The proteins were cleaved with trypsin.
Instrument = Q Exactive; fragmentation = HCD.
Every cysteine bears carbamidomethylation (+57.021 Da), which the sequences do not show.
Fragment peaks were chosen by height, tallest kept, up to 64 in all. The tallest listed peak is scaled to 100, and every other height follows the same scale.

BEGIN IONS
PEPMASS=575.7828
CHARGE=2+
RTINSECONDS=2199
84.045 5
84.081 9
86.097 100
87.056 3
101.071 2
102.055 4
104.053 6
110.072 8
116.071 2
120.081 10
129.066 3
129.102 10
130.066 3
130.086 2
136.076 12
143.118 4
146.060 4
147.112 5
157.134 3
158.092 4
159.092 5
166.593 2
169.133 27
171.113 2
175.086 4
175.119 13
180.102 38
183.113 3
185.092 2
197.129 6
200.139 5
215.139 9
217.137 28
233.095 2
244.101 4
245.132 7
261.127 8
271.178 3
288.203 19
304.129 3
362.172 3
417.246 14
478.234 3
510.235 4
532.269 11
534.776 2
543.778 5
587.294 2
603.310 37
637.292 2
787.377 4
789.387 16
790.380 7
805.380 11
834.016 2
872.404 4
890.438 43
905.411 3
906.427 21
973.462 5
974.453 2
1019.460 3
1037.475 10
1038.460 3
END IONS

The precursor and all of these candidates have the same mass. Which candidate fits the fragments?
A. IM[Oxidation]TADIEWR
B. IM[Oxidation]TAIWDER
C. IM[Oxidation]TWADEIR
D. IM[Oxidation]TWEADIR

(C)

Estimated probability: 0.99
Marked peaks: 86.097 = Imm-L/I, 890.438 = y7+, 603.310 = y5+, 288.203 = y2+, 789.387 = y6+, 417.246 = y3+, 175.119 = y1+, 532.269 = y4+, 1037.475 = y8+, 261.127 = b2+, 104.053 = Imm-M, 197.129 = b2-CH4SO+, 159.092 = Imm-W, 84.045 = Imm-E-H2O, 158.092 = y1-NH3+, 510.235 = y8-H2O++, 102.055 = Imm-E, 1019.460 = y8-H2O+, 271.178 = y2-NH3+, 362.172 = b3+